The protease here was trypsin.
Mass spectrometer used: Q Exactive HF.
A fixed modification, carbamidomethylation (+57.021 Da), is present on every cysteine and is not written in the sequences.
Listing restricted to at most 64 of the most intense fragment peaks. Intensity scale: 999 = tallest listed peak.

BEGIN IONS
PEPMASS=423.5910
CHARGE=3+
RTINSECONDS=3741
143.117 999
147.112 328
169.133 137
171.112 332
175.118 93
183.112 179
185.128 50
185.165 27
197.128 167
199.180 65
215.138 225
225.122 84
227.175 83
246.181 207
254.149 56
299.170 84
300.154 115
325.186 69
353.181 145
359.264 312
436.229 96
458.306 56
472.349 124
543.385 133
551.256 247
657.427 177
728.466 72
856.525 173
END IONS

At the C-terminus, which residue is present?
Lysine (K)

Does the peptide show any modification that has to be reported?
No.

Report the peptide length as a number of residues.
Its length is 13 residues.

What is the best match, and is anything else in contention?
GIELGAANALLVK
Probability: 99%

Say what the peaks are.
143.12,a(2)
171.11,b(2)
147.11,y(1)
359.26,y(3)
246.18,y(2)
657.43,y(6)
856.53,y(9)
543.39,y(5)
472.35,y(4)
300.15,b(3)
299.17,internal NAL
227.18,internal LL
728.47,y(7)
199.18,internal LL-CO
185.13,internal AL

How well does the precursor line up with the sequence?
A theoretical m/z of 423.5906 puts the error at +0.9 ppm.

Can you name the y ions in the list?
y1, y2, y3, y4, y5, y6, y7 and y9.

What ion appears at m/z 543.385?
m/z 543.385, ion y(5), the last 5 residues (ALLVK), charge 1+.

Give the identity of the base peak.
The ion a(2) gives the peak at m/z 143.117; it corresponds to the first 2 residues (GI), charge 1+, minus CO.